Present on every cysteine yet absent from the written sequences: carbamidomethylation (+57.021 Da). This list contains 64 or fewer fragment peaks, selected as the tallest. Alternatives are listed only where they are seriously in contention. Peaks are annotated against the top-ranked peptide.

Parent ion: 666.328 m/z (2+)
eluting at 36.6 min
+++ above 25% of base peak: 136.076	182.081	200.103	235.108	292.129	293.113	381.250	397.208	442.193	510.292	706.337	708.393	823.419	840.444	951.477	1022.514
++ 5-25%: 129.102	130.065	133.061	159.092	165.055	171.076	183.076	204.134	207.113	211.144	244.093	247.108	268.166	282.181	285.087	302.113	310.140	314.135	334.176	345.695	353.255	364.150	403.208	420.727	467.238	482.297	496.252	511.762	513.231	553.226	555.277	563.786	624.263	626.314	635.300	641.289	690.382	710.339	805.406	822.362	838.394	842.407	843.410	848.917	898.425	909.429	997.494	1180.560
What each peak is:
y1+ 182.081
y2+ 310.140
y5+ 624.263
y7+ 822.362
b2+ 211.144
b3+ 282.181
b4+ 381.250
b5+ 510.292
b7+ 708.393
b8+ 823.419
b9+ 951.477
b10+ 1022.514
y2-H2O+ 292.129
y2-NH3+ 293.113
y3-NH3+ 364.150
b7-H2O+ 690.382
b8-H2O+ 805.406
a4+ 353.255
a5+ 482.297
int(QA) 200.103
int(DQ) 244.093
int(PAV) 268.166
int(PTD) 314.135
int(PAVE) 397.208
int(PTDQ) 442.193
int(PTDQA) 513.231
int(PTDQAQ) 641.289
imm(Y) 136.076
Suggested sequence: LPAVEPTDQAQY
Reliability: very high
Elemental formula: C59H90N14O21
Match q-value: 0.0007
Protein: Basement membrane-specific heparan sulfate proteoglycan core protein (HSPG2, P98160)
Residues: 1920-1931
Protein's organism: Homo sapiens
Precursor neutral mass: 1330.641 Da

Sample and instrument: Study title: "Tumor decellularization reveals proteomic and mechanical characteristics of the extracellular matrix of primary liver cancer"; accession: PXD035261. This sample is of Homo sapiens origin. Peptides were produced with trypsin as the protease. Fragment spectra were generated by HCD and measured on Orbitrap Fusion Lumos.